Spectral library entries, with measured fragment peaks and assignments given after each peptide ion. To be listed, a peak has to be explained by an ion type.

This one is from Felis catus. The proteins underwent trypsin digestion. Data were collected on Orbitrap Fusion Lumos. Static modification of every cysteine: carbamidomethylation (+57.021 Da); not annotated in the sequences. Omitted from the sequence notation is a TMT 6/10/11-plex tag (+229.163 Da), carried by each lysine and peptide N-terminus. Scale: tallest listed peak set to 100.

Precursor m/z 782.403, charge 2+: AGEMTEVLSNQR
101.070 : 10 "imm Q"
112.086 : 6 "imm R-NH3"
158.092 : 11 "y1-NH3"
175.118 : 38 "y1"
230.169 : 90 "cleaved tag"
273.211 : 30 "a1"
286.150 : 12 "y2-NH3"
301.206 : 44 "b1"
358.226 : 17 "b2"
459.274 : 17 "a3"
487.269 : 42 "b3"
504.250 : 17 "y4"
590.314 : 11 "a4"
618.308 : 23 "b4"
716.403 : 32 "y6"
719.356 : 13 "b5"
773.396 : 27 "precursor-H2O 2+"
773.890 : 32 "precursor-NH3 2+"
848.398 : 100 "b6"
946.490 : 24 "y8"
947.467 : 68 "b7"
1060.547 : 40 "b8"
1077.531 : 49 "y9"
1147.578 : 25 "b9"
1263.593 : 37 "y11"
Posterior probability: 0.99

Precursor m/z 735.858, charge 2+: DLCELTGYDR
136.075 : 39 "imm Y"
158.091 : 14 "y1-NH3"
175.118 : 100 "y1"
230.169 : 93 "cleaved tag"
273.118 : 18 "y2-NH3"
345.195 : 60 "b1"
430.283 : 17 "a2"
436.179 : 11 "y3-NH3"
458.277 : 24 "b2"
510.228 : 9 "y4"
590.314 : 9 "a3"
618.307 : 33 "b3"
719.354 : 23 "a4"
724.357 : 31 "y6"
726.846 : 37 "precursor-H2O 2+"
747.348 : 81 "b4"
832.436 : 9 "a5"
853.397 : 10 "y7"
860.430 : 49 "b5"
943.465 : 13 "b6-H2O"
961.477 : 24 "b6"
1000.488 : 9 "b7-H2O"
1013.426 : 35 "y8"
1018.496 : 37 "b7"
1126.508 : 80 "y9"
1296.580 : 57 "b9"
Posterior probability: 0.99

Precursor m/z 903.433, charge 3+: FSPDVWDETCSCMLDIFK
104.052 : 14 "imm M"
120.080 : 63 "imm F"
133.042 : 12 "imm C(cam)"
159.091 : 55 "imm W"
230.170 : 80 "cleaved tag"
376.275 : 100 "y1"
523.341 : 55 "y2"
636.428 : 36 "y3"
676.347 : 46 "b4"
747.418 : 20 "a5"
751.452 : 34 "y4"
775.416 : 76 "b5"
864.536 : 18 "y5"
961.496 : 25 "b6"
995.577 : 19 "y6"
1076.519 : 47 "b7"
1205.564 : 22 "b8"
Posterior probability: 0.99

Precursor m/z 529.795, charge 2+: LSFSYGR
112.087 : 13 "imm R-NH3"
120.080 : 9 "imm F"
136.075 : 53 "imm Y"
158.092 : 30 "y1-NH3"
175.118 : 56 "y1"
215.113 : 24 "y2-NH3"
230.170 : 95 "cleaved tag"
315.259 : 23 "a1"
343.254 : 36 "b1"
378.177 : 13 "y3-NH3"
395.203 : 7 "y3"
402.291 : 6 "a2"
430.286 : 22 "b2"
482.234 : 10 "y4"
520.789 : 27 "precursor-H2O 2+"
549.357 : 11 "a3"
577.353 : 31 "b3"
629.302 : 13 "y5"
636.390 : 13 "a4"
646.375 : 19 "b4-H2O"
664.385 : 100 "b4"
716.334 : 62 "y6"
799.454 : 21 "a5"
809.436 : 12 "b5-H2O"
827.446 : 29 "b5"
884.465 : 30 "b6"
Posterior probability: 0.99

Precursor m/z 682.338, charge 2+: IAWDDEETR
158.092 : 18 "y1-NH3"
175.118 : 34 "y1"
230.170 : 100 "cleaved tag"
276.166 : 45 "y2"
315.258 : 25 "a1"
343.254 : 32 "b1"
414.290 : 21 "b2"
534.250 : 35 "y4"
649.277 : 33 "y5"
715.397 : 26 "b4"
830.422 : 55 "b5"
950.383 : 15 "y7"
959.463 : 18 "b6"
1021.419 : 51 "y8"
1060.513 : 11 "a7"
1088.504 : 30 "b7"
Posterior probability: 0.99

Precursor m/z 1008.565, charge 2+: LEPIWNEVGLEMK
102.055 : 6 "imm E"
230.170 : 100 "cleaved tag"
315.259 : 29 "a1"
343.253 : 38 "b1"
376.275 : 65 "y1"
444.302 : 16 "a2"
472.296 : 48 "b2"
507.314 : 21 "y2"
569.342 : 11 "b3"
654.438 : 10 "a4"
682.434 : 18 "b4"
806.465 : 21 "y5"
1000.052 : 17 "precursor-NH3 2+"
1148.603 : 11 "y8"
Posterior probability: 0.99